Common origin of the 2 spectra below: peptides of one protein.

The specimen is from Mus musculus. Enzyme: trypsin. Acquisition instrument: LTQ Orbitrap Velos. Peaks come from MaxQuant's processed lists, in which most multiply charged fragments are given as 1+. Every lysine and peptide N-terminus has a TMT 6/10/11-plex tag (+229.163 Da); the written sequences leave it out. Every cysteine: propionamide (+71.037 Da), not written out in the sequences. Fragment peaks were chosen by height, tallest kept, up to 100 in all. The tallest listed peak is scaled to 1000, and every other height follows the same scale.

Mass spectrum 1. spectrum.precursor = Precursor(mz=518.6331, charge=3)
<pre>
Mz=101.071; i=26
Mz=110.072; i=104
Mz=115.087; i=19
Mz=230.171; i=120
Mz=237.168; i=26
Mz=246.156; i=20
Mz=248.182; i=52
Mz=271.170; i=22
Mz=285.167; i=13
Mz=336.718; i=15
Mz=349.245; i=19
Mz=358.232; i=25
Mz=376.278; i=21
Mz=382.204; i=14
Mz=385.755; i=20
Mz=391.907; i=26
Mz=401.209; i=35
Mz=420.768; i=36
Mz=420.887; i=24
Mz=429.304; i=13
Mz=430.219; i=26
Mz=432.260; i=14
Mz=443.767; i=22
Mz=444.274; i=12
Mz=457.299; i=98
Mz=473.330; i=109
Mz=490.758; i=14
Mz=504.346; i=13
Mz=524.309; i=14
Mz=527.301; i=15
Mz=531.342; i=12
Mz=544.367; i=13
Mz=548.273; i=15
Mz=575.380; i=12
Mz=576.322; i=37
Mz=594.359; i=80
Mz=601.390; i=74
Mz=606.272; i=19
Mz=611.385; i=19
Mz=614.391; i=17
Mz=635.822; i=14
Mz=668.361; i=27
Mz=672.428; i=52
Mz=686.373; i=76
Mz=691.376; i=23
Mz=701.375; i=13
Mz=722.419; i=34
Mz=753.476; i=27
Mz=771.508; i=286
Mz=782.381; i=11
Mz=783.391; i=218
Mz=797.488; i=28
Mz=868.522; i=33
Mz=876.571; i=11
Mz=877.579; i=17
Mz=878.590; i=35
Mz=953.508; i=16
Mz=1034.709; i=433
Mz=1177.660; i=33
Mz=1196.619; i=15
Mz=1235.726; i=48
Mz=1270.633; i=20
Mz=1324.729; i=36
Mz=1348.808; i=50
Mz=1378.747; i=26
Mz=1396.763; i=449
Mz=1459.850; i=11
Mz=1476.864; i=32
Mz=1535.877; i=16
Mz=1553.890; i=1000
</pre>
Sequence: FFSGDR(+14.02)GAPK
P(correct): 0.90
Peak annotations:
ion	m/z
tag ion	230.17
y2++	237.17
a1	349.25
y1	376.28
y6++	443.77
y2	473.33
b2	524.31
y3	544.37
y4	601.39
b4	668.36
y5	771.51
b5	783.39
y6-H2O	868.52
b6	953.51
y9	1177.66
precursor	1553.89

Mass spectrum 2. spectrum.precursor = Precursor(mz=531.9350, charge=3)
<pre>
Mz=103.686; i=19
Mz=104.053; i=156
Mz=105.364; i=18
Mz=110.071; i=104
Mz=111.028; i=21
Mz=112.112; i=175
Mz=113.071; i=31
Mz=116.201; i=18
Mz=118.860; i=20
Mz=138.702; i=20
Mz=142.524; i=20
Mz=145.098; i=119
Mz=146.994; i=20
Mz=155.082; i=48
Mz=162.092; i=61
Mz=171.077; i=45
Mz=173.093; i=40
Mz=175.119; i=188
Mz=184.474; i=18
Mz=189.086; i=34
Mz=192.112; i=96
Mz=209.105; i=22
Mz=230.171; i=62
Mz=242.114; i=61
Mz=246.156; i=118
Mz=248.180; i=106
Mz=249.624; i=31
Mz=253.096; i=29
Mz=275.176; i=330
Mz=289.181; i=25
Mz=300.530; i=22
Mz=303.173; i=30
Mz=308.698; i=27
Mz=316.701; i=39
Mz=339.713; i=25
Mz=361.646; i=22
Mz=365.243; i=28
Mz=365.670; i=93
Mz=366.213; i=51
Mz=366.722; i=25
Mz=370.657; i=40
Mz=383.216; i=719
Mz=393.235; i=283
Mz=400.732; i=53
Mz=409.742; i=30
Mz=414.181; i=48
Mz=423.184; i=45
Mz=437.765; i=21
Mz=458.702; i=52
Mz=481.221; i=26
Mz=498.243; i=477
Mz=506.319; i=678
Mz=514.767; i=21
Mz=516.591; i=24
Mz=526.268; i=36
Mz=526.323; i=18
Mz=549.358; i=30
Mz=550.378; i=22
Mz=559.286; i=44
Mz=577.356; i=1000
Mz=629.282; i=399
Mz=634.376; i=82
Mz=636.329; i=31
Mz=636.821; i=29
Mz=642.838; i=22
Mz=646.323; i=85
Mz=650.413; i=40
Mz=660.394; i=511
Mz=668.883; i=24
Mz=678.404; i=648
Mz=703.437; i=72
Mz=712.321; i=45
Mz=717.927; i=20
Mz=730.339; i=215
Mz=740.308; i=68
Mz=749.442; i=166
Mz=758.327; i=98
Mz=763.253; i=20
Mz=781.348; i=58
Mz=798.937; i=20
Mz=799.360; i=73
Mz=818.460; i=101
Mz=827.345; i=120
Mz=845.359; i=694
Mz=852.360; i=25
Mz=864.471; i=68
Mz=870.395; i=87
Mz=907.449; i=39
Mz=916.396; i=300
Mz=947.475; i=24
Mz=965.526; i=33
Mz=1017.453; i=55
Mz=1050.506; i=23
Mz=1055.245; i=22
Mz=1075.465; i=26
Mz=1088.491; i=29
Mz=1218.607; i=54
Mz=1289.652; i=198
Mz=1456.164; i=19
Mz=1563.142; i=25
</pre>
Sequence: YLATAS(+27.99)TMDHAR
P(correct): 0.90
Peak annotations:
ion	m/z
imm M	104.05
imm H	110.07
internal-AT-CO	145.10
internal-AT-H2O	155.08
internal-AT	173.09
y1	175.12
y3++	192.11
internal-HA	209.11
tag ion	230.17
y2	246.16
y4++	249.62
internal-DH	253.10
a1	365.24
y6++	365.67
y3	383.22
b1	393.24
y7-H2O++	414.18
y7++	423.18
y8++	458.70
y4-NH3	481.22
y4	498.24
b2	506.32
a3	549.36
b3	577.36
y5	629.28
a4	650.41
b4-H2O	660.39
b4	678.40
y6-H2O	712.32
y6	730.34
b5	749.44
y7-H2O	827.35
y7	845.36
b6	864.47
y8	916.40
y9	1017.45
y10	1088.49

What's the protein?
Myelin basic protein (Mbp, P04370).

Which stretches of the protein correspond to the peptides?
YLATASTMDHAR (146-157), FFSGDRGAPK (176-185).

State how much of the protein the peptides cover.
Coverage: 22 of 250 residues, 9%.